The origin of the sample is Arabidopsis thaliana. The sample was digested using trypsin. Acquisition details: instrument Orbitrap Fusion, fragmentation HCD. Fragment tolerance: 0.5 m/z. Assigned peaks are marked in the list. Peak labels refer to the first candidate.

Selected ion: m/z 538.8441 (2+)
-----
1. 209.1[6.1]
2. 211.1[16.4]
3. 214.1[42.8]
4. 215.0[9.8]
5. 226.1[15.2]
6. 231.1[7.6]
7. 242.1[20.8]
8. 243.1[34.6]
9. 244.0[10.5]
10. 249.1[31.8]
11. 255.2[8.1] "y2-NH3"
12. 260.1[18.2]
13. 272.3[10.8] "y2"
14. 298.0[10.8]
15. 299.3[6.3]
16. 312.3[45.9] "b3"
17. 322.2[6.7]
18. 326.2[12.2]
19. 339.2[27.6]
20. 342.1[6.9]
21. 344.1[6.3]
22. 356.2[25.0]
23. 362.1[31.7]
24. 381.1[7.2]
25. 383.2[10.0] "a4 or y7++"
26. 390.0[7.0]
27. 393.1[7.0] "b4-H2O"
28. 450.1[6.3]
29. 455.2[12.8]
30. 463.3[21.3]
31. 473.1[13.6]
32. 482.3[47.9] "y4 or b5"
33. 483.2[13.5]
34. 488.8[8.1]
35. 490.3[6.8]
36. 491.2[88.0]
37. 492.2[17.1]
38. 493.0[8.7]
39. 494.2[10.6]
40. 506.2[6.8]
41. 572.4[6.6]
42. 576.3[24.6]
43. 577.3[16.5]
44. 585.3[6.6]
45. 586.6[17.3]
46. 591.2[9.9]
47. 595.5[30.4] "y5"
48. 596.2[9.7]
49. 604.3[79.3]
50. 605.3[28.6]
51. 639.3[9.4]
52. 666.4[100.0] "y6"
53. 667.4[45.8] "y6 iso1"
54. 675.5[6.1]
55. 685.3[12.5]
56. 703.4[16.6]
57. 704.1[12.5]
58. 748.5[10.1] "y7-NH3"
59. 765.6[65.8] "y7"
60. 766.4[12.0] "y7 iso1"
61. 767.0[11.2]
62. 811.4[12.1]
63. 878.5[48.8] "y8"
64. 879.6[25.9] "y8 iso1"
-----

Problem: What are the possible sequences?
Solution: TPLVALPIPR
Confidence: 0.99
Other contenders: none found

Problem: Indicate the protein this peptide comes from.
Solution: CYP706A5 (At4g12310, A0A178UVW4), residues 503 to 512; it is shared, with other genes numbering 5.

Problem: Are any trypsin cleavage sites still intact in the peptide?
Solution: No missed cleavages.

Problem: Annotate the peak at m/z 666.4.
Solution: It is y6 at m/z 666.4: the last 6 residues (ALPIPR), charge 1+.

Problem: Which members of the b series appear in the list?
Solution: b3.